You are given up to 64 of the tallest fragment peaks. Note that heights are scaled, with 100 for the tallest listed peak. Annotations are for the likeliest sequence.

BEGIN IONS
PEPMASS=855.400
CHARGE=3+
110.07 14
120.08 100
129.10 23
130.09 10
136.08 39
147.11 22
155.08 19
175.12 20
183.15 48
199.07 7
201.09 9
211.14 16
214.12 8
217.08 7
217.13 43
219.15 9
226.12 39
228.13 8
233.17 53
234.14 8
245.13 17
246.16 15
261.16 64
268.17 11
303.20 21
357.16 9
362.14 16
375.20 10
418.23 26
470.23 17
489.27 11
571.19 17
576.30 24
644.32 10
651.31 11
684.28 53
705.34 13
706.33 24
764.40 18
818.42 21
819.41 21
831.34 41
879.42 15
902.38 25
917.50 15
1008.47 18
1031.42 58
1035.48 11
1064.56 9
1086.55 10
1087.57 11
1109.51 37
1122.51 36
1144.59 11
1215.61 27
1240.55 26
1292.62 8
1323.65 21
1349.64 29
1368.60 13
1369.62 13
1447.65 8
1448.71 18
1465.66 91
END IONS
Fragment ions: 110.07 (imm H); 120.08 (imm F); 129.10 (y1-H2O); 130.09 (y1-NH3); 147.11 (y1); 268.17 (internal PIG); 303.20 (y3); 418.23 (y4); 489.27 (y5); 571.19 (b5); 576.30 (y6); 684.28 (b6); 705.34 (y7); 818.42 (y8); 831.34 (b7); 902.38 (b8); 917.50 (y9); 1031.42 (b9); 1064.56 (y10); 1323.65 (y13)
ID: HDC[Carbamidomethyl]SALFAEPIGSDFVIESADGVK (99%)
Modifications: carbamidomethylation on C3
Chemical formula: C112H170N28O39S
Monoisotopic mass: 2563.1901 Da
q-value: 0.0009
Protein's organism: Spodoptera frugiperda
Order taken from the database: H1-A5, P10-I11, G12-D14, G22-V23

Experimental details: Species in the dataset: Spodoptera frugiperda and Trichoplusia ni. Sample details: strain: Sf21; material: cells; extract: tryptic peptides, high pH reversed-phase prefractionated; method: MaxQuant Andromeda peak list, HCD FTMS. Protease for the digest: trypsin. Fragment m/z values are singly charged equivalents where a charge could be assigned, and as recorded otherwise.